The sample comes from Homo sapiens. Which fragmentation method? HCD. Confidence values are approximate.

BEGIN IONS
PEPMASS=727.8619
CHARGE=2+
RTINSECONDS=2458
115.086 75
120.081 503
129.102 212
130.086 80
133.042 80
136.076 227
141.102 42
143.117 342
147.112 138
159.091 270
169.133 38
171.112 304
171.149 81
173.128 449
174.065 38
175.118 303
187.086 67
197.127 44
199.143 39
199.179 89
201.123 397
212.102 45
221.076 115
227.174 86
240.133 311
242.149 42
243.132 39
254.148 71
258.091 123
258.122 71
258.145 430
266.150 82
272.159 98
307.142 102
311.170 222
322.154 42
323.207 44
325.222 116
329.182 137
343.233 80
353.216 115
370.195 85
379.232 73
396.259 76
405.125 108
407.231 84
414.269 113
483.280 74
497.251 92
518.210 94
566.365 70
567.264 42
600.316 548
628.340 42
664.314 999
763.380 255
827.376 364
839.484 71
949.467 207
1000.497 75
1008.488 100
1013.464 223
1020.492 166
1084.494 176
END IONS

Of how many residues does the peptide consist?
12 residues in total.

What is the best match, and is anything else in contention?
GLSLAWYPC[Carbamidomethyl]M[Oxidation]LK 99%

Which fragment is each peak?
- 664.314: y_5
- 600.316: y_5-CH4SO
- 173.128: internal-LS-CO
- 258.145: b_3
- 201.123: internal-LS
- 827.376: y_6
- 143.117: a_2
- 240.133: b_3-H2O
- 171.112: b_2
- 159.091: Imm-W
- 763.380: y_6-CH4SO
- 136.076: Imm-Y
- 1013.464: y_7
- 129.102: y_1-H2O
- 1084.494: y_8
- 1020.492: y_8-CH4SO
- 147.112: y_1
- 258.091: internal-PC[Carbamidomethyl]
- 353.216: b_4-H2O
- 405.125: internal-PC[Carbamidomethyl]M[Oxidation]
- 272.159: internal-SLA
- 518.210: internal-PC[Carbamidomethyl]M[Oxidation]L
- 407.231: y_3
- 130.086: y_1-NH3
- 343.233: y_3-CH4SO
- 133.042: Imm-C(cam)
- 254.148: internal-SLA-H2O
- 258.122: internal-AW
- 628.340: b_6
- 567.264: y_4

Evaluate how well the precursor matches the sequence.
With a calculated m/z of 727.8622, the error comes to -0.4 ppm.